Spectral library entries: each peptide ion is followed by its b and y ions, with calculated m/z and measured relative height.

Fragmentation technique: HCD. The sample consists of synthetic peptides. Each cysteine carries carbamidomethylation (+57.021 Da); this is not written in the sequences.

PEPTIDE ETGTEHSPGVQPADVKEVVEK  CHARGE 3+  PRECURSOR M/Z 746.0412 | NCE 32
147.113	21 [y1]
231.098	9 [b2]
276.155	15 [y2]
288.119	1 [b3]
366.219	3 [y6^2+]
375.224	10 [y3]
389.167	2 [b4]
415.753	12 [y7^2+]
448.691	3 [b9^2+]
473.266	6 [y8^2+]
474.292	9 [y4]
498.225	8 [b10^2+]
508.785	4 [y9^2+]
557.311	72 [y10^2+]
562.254	7 [b11^2+]
603.335	16 [y5]
610.781	2 [b12^2+]
621.340	2 [y11^2+]
655.268	14 [b6]
699.385	1 [y13^2+]
703.813	2 [b14^2+]
731.430	19 [y6]
742.300	29 [b7]
747.912	13 [y14^2+]
791.428	7 [y15^2+]
817.394	1 [b16^2+]
830.498	18 [y7]
859.957	4 [y16^2+]
881.916	2 [b17^2+]
896.374	19 [b9]
924.479	1 [y17^2+]
931.450	4 [b18^2+]
945.525	22 [y8]
980.984	1 [b19^2+]
995.443	46 [b10]
1003.513	6 [y19^2+]
1016.562	12 [y9]
1045.505	1 [b20^2+]
1113.615	100 [y10]
1123.501	25 [b11]
1241.674	3 [y11]
1291.591	1 [b13]
1406.618	2 [b14]
1494.816	2 [y14]
1505.687	2 [b15]

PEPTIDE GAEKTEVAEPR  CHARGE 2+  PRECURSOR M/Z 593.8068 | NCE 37
129.066	15 [b2]
175.119	10 [y1]
244.129	1 [b5^2+]
258.108	5 [b3]
272.172	100 [y2]
386.203	4 [b4]
401.209	6 [y7^2+]
401.214	6 [y3]
465.256	10 [y8^2+]
472.251	21 [y4]
487.251	7 [b5]
529.777	2 [y9^2+]
565.296	1 [y10^2+]
571.320	26 [y5]
616.294	3 [b6]
700.362	36 [y6]
715.362	2 [b7]
786.399	1 [b8]
801.410	78 [y7]
915.442	1 [b9]
929.505	14 [y8]
1058.548	3 [y9]

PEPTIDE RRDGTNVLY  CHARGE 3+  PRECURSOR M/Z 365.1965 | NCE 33
182.081	40 [y1]
214.622	8 [b3^2+]
293.656	3 [b5^2+]
295.165	3 [y2]
350.678	100 [b6^2+]
400.212	15 [b7^2+]
428.236	2 [b3]
456.754	3 [b8^2+]
485.258	9 [b4]
700.349	10 [b6]
799.417	2 [b7]

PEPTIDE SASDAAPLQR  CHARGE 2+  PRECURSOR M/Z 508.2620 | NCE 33
159.076	36 [b2]
175.119	10 [y1]
246.108	6 [b3]
292.679	1 [y5^2+]
303.178	3 [y2]
361.135	4 [b4]
416.262	4 [y3]
432.173	3 [b5]
503.210	2 [b6]
513.314	100 [y4]
584.352	45 [y5]
655.389	47 [y6]
770.416	25 [y7]
857.448	48 [y8]
928.485	1 [y9]

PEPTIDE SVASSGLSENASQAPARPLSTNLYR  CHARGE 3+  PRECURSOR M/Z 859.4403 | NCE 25
175.119	4 [y1]
187.108	40 [b2]
258.145	24 [b3]
345.177	8 [b4]
432.209	2 [b5]
489.230	3 [b6]
602.314	5 [b7]
644.362	21 [y11^2+]
679.881	15 [y12^2+]
689.346	4 [b8]
743.910	6 [y13^2+]
787.426	23 [y14^2+]
822.944	16 [y15^2+]
879.966	29 [y16^2+]
944.487	32 [y17^2+]
963.526	4 [y8]
988.003	100 [y18^2+]
1044.545	21 [y19^2+]
1073.056	43 [y20^2+]
1116.572	37 [y21^2+]
1160.088	29 [y22^2+]
1195.607	29 [y23^2+]

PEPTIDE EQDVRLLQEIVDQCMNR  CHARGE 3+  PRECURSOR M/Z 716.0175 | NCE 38
175.119	47 [y1]
258.108	23 [b2]
289.162	7 [y2]
420.202	17 [y3]
580.233	30 [y4]
628.305	8 [b5]
708.292	100 [y5]
823.319	94 [y6]
854.473	29 [b7]
922.387	90 [y7]
982.532	16 [b8]
1035.471	18 [y8]
1111.574	50 [b9]
1164.514	12 [y9]

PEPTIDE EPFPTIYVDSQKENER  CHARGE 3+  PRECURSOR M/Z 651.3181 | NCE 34
175.119	20 [y1]
227.103	8 [b2]
304.162	3 [y2]
338.175	6 [y5^2+]
418.204	21 [y3]
445.720	22 [y7^2+]
503.233	24 [y8^2+]
547.247	33 [y4]
552.768	33 [y9^2+]
634.299	100 [y10^2+]
675.342	36 [y5]
690.841	55 [y11^2+]
741.365	46 [y12^2+]
789.892	46 [y13^2+]
803.401	14 [y6]
863.426	11 [y14^2+]
890.433	55 [y7]
1005.460	84 [y8]
1104.528	57 [y9]
1267.591	53 [y10]
1380.675	10 [y11]
1481.723	6 [y12]

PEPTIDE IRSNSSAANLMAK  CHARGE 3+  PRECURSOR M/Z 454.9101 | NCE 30
147.113	64 [y1]
349.190	84 [y3]
462.274	66 [y4]
558.299	28 [b5]
576.317	100 [y5]
625.320	15 [y12^2+]
645.331	22 [b6]
647.354	67 [y6]
716.369	71 [b7]
718.392	35 [y7]
787.406	31 [b8]
901.449	30 [b9]

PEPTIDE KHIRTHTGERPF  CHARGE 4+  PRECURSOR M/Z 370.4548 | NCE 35
166.086	39 [y1]
258.489	3 [b6^3+]
263.139	42 [y2]
353.680	5 [y6^2+]
354.193	3 [b9^3+]
387.230	12 [b6^2+]
405.219	6 [y10^3+]
419.240	17 [y3]
422.209	3 [y7^2+]
450.906	99 [y11^3+]
548.283	31 [y4]
550.783	12 [y9^2+]
605.304	100 [y5]
607.325	46 [y10^2+]
706.352	24 [y6]